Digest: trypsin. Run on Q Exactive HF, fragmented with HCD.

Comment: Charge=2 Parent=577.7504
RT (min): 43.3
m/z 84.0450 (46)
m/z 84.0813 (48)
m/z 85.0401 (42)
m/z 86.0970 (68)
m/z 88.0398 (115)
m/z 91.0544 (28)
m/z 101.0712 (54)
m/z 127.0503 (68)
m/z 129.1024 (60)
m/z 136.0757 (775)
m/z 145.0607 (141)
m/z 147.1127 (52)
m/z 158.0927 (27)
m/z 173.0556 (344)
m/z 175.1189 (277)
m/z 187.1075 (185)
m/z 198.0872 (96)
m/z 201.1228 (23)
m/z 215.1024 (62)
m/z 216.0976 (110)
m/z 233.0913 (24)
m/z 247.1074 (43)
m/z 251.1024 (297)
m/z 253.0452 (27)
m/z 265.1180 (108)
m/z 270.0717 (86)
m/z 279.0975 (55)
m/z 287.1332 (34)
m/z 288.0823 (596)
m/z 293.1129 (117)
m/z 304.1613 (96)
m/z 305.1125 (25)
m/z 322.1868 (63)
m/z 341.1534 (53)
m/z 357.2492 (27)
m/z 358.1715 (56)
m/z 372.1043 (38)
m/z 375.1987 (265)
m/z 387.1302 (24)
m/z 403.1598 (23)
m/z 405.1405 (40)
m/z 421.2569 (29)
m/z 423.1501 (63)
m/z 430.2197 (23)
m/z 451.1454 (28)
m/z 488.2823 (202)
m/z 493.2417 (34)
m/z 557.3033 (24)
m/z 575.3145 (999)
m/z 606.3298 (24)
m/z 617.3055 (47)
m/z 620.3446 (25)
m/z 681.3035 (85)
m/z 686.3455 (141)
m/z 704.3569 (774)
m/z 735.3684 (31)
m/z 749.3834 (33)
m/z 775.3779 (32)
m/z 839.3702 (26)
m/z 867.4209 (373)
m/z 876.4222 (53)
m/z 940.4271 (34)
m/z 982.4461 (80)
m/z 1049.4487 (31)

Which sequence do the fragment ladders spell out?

The neutral mass of the precursor (m/z 577.7504, 2+) is 1153.486 Da.

y series, reading in from the C-terminus, initial value water plus a proton (19.018):
y1 175.1189: +156.1011 = R
y2 304.1613: +129.0424 = E
y3 375.1987: +71.0374 = A
y4 488.2823: +113.0836 = L/I
y5 575.3145: +87.0322 = S
y6 704.3569: +129.0424 = E
y7 867.4209: +163.0640 = Y
y8 982.4461: +115.0252 = D
Remainder from the last y ion to MH+: 172.05 = a gap that could be D + G

b series read N-terminus first; origin at a proton (1.007):
b2 173.0556: +172.0483 = a gap that could be D + G
b3 288.0823: +115.0267 = D
b4 451.1454: +163.0631 = Y

The steps fix (172.0483 Da)DYESLAER, where a mass stands for residues that they leave open. Mass does not tell L from I, so L stands for either.

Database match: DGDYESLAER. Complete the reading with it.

DG weighs 172.048, for the gap of 172.0483.
Total: 1153.489 Da calculated, 1153.486 Da from the precursor.

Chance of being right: 99%
Peak labels:
* 84.0450 = immonium E-H2O
* 86.0970 = immonium L/I
* 88.0398 = a1
* 136.0757 = immonium Y
* 145.0607 = a2
* 158.0927 = y1-NH3
* 173.0556 = b2
* 175.1189 = y1
* 201.1228 = int SL
* 251.1024 = int DY-CO
* 265.1180 = int YE-CO
* 270.0717 = b3-H2O
* 279.0975 = int DY
* 287.1332 = y2-NH3
* 288.0823 = b3
* 293.1129 = int YE
* 304.1613 = y2
* 358.1715 = y3-NH3
* 375.1987 = y3
* 423.1501 = a4
* 451.1454 = b4
* 488.2823 = y4
* 557.3033 = y5-H2O
* 575.3145 = y5
* 686.3455 = y6-H2O
* 704.3569 = y6
* 867.4209 = y7
* 982.4461 = y8